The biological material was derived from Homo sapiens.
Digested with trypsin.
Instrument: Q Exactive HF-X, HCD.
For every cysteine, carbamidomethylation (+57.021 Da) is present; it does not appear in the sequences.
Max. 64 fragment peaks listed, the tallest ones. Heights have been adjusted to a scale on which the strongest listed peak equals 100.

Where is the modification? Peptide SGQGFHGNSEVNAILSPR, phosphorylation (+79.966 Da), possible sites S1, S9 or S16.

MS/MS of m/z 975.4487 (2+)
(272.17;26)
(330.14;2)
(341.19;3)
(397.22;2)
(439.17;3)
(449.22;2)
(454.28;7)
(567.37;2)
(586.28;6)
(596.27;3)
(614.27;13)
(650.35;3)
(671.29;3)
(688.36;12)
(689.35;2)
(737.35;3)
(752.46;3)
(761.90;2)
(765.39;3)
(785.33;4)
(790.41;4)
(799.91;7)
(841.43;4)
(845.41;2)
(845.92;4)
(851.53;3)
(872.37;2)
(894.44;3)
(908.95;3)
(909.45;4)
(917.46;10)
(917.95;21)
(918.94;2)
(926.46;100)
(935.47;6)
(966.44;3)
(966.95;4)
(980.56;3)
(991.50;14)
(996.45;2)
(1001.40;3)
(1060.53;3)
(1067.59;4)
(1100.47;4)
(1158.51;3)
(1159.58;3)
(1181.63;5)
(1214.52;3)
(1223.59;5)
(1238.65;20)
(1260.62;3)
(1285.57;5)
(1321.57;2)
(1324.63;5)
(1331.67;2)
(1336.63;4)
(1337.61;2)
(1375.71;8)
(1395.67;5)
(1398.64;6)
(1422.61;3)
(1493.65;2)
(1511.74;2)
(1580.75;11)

It sits on S16: SGQGFHGNSEVNAILS(ph)PR. For b11 at 1100.47, b13 at 1285.57 and b14 at 1398.64, S16 gives a match and placement on S9 gives none. On the basis of b6 at 614.27, b13 at 1285.57 and b14 at 1398.64, the site that fits is S16, not S1.

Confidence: 99%
Fragment matches: 272.17 -> y2, 330.14 -> b4, 341.19 -> y3-98, 439.17 -> y3, 454.28 -> y4-98, 567.37 -> y5-98, 586.28 -> a6, 596.27 -> b6-18, 614.27 -> b6, 671.29 -> b7, 688.36 -> y13-98^2+, 737.35 -> y13^2+, 761.90 -> y14-98^2+, 785.33 -> b8, 790.41 -> y15-98^2+, 872.37 -> b9, 926.46 -> prec-98^2+, 966.44 -> prec-18^2+, 966.95 -> prec-17^2+, 980.56 -> y9-98, 1001.40 -> b10, 1060.53 -> y9-18, 1067.59 -> y10-98, 1100.47 -> b11, 1181.63 -> y11-98, 1214.52 -> b12, 1238.65 -> y12-98, 1285.57 -> b13, 1336.63 -> y12, 1375.71 -> y13-98, 1398.64 -> b14, 1511.74 -> b15, 1580.75 -> b16-98